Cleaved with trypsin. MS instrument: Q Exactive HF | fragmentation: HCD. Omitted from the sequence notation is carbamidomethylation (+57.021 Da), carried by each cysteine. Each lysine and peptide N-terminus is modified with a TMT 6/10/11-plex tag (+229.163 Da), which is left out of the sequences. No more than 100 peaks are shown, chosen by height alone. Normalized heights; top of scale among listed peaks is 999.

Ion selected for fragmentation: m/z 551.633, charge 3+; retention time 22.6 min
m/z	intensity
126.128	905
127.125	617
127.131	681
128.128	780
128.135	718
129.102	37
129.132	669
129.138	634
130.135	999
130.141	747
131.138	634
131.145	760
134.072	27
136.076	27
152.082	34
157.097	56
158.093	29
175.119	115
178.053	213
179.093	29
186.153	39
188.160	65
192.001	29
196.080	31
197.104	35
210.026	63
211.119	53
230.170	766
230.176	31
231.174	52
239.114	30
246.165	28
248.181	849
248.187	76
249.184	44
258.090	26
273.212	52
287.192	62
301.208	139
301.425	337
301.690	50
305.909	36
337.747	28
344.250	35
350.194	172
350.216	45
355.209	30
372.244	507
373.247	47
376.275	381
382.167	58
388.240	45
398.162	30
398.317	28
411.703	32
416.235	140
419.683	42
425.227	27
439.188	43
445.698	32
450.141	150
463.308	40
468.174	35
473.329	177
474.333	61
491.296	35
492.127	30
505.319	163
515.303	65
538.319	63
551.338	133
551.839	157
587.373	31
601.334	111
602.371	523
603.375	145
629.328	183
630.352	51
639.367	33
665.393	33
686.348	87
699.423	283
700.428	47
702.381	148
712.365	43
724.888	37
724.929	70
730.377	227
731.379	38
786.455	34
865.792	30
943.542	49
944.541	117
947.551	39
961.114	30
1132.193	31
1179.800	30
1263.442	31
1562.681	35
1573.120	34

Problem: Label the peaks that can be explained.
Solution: 376.275: y1; 505.319: y2; 602.371: y3; 301.690: y3^2; 699.423: y4; 350.216: y4^2; 786.455: y5; 301.208: b1; 372.244: b2; 629.328: b4; 730.377: b5; 712.365: b5-H2O; 273.212: a1; 344.250: a2; 601.334: a4; 702.381: a5; 230.170: whole tag; 126.128: reporter ion; 127.125: reporter ion; 127.131: reporter ion; 128.128: reporter ion; 128.135: reporter ion; 129.132: reporter ion; 129.138: reporter ion; 130.135: reporter ion; 130.141: reporter ion; 131.138: reporter ion; 131.145: reporter ion; 231.174: whole tag 13C; 373.247: b2 13C; 603.375: y3 13C; 700.428: y4 13C; 731.379: b5 13C

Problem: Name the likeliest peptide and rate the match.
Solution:
* AAPCTHSPPEK (0.99)

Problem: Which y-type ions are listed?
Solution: y1, y2, y3, y4 and y5.